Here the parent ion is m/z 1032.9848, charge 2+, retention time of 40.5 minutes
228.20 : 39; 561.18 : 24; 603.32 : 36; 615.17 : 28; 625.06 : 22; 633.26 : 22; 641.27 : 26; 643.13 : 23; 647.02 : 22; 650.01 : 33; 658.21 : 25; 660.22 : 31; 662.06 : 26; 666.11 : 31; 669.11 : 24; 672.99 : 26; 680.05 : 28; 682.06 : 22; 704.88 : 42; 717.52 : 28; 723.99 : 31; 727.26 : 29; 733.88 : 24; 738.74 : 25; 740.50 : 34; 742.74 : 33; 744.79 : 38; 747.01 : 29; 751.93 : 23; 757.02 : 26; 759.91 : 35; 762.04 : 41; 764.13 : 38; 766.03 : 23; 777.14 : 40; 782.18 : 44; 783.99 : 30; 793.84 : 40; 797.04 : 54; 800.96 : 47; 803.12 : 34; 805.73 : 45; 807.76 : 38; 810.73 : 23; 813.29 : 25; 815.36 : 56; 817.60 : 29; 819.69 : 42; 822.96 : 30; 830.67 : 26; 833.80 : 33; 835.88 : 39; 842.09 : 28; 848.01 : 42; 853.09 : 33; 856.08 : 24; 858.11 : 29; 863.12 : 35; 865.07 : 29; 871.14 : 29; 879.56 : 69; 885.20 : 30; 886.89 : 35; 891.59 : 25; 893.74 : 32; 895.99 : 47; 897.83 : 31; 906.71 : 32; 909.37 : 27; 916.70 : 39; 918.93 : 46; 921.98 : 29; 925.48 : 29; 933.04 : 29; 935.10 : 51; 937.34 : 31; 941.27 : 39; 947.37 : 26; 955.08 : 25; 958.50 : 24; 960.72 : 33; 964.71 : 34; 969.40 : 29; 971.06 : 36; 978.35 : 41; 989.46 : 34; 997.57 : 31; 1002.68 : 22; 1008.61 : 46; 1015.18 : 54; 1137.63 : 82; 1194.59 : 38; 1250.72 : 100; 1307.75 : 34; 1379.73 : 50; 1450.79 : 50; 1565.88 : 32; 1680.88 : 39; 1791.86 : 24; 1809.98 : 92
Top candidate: VVE[Carbamidomethyl]DDAELEEYIEEAVR
Assignment confidence: 0.40
Other contenders: VVED[Carbamidomethyl]DAELEEYIEEAVR, probability 0.20; [Carbamidomethyl]-VVEDDAELEEYIEEAVR, probability 0.10; VVEDD[Carbamidomethyl]AELEEYIEEAVR, probability 0.10; anything else, probability 0.20
The site of the modification is ambiguous.
Measured neutral mass: 2063.955 Da
Ion assignments (top candidate):
603.32	y5
815.36	b7
879.56	y7
1008.61	y8
1137.63	y9
1250.72	y10
1379.73	y11
1450.79	y12
1565.88	y13
1680.88	y14
1791.86	b15

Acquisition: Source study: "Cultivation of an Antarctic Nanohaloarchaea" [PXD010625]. Sample conditions: run type: fraction series; organism: Candidatus Nanohaloarchaeum antarcticus with Halorubrum lacusprofundi (enrichment co-culture); material: cells (whole cell protein extract); extract: SDS-PAGE gel slice, in-gel trypsin digest; fraction: gel slice 175-315 kDa. The digestion used trypsin. Measured on Orbitrap Fusion Lumos. Fragment tolerance: 0.5 m/z.